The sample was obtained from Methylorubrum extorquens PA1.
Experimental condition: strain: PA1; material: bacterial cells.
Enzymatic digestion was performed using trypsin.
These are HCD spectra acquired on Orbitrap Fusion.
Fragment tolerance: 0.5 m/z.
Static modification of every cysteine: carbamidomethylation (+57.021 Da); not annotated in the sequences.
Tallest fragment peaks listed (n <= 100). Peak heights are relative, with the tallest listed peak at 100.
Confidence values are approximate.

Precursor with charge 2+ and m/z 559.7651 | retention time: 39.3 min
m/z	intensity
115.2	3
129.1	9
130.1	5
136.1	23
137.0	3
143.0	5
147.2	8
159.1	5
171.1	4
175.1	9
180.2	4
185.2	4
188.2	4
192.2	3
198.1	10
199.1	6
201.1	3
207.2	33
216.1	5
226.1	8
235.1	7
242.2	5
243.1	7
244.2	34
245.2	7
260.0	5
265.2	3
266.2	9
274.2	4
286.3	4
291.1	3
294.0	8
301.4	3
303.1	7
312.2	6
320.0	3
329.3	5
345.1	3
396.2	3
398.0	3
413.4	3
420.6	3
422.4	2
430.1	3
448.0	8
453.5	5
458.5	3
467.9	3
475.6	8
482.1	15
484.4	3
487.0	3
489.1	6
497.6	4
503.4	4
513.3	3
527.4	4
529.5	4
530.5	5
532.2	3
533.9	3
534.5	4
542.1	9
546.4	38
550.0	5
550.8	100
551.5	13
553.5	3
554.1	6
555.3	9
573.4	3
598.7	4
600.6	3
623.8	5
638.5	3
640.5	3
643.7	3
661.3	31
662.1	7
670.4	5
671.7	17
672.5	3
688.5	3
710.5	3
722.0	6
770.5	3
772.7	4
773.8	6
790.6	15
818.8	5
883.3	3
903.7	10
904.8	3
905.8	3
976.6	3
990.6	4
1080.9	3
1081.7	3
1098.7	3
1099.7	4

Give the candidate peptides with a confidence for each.
QSLEDGWQR, probability 99%

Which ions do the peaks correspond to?
550.8 precursor-18^2+; 546.4 y(4); 661.3 y(5); 790.6 y(6); 198.1 b(2)-18; 903.7 y(7); 555.3 b(5)-18; 175.1 y(1); 303.1 y(2); 662.1 y(5) iso1; 312.2 b(3)-17; 216.1 b(2); 329.3 b(3); 159.1 imm. W; 286.3 y(2)-17; 990.6 y(8); 188.2 a(2); 904.8 y(7) iso1; 573.4 b(5)

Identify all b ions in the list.
b2, b3 and b5.

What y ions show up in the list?
y1, y2, y4, y5, y6, y7 and y8.